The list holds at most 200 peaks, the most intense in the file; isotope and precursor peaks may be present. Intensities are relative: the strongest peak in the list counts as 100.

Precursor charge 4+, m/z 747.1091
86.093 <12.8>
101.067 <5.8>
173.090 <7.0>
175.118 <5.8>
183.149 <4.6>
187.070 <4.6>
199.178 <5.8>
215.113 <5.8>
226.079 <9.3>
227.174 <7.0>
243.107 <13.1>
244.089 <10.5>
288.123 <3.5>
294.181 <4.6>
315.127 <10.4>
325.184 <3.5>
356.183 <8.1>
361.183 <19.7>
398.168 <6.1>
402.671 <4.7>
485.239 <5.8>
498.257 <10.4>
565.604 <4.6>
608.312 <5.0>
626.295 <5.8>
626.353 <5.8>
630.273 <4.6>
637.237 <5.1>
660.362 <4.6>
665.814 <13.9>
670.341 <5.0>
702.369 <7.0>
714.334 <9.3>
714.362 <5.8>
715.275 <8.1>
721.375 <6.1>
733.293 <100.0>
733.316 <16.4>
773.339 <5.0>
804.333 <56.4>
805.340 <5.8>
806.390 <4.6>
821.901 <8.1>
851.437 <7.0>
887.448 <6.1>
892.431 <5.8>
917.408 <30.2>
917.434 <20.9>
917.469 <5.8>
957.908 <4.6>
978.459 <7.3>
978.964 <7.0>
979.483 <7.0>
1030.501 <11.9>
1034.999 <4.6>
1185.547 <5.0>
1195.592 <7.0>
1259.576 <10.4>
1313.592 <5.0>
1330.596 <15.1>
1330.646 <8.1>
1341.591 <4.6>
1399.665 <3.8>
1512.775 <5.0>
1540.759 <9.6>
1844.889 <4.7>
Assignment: NQLEVM(ox)REQDAPITADQLLAPC(cam)DGER
Conf.: confident
Not ruled out: none in contention
Theoretical neutral mass: 2984.3968 Da | Precursor mass error: +3.5 ppm | Explained intensity: 59% | Bond coverage: 13 of 25 | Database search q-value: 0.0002 | Taxon: Escherichia coli | Observed mass: 2984.407 Da | Order not shown by the fragments: N1-Q2, L3-E4, V5-R7, E8-D10, T14-Q17, P21-D23, G24-E25
Assigned peaks: 175.118: y1, 187.070: internal-DA, 215.113: a2, 226.079: b2-17, 227.174: internal-LL, 243.107: b2, 361.183: y3, 402.671: y7^2+, 485.239: b4, 498.257: internal-PITAD, 665.814: b11^2+, 714.334: b12^2+, 715.275: y6-18, 733.293: y6, 804.333: y7, 805.340: y7 13C, 887.448: b7, 917.408: y8, 978.459: b17^2+, 978.964: b17^2+ 13C, 1030.501: y9, 1034.999: b18^2+, 1259.576: b10, 1313.592: b11-17, 1330.596: b11, 1540.759: b13

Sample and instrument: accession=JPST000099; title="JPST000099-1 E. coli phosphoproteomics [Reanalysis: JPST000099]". The sample was taken from Escherichia coli. Sample details: extract: phosphopeptide enrichment. Peptides were generated by digestion with trypsin. Spectra were acquired on TripleTOF 5600.